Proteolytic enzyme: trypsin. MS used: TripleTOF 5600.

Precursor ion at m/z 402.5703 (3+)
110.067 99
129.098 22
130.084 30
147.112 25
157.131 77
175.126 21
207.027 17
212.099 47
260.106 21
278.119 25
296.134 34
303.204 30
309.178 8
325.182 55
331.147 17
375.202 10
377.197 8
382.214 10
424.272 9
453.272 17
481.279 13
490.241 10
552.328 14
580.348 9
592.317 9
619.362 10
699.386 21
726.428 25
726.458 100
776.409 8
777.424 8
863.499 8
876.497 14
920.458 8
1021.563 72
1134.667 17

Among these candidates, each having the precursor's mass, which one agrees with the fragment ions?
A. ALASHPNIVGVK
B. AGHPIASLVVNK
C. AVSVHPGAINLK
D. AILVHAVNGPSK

A
Ion matches (b and y): 6 for A, 2 for B, 2 for C and 3 for D.

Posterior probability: 0.98
Matched peaks: 130.084 y1-NH3 | 147.112 y1 | 157.131 a2 | 296.134 int(ASH) | 303.204 y3 | 325.182 b4-H2O | 481.279 int(PNIVG) | 580.348 int(PNIVGV) | 726.458 y7 | 863.499 y8 | 1021.563 y10 | 1134.667 y11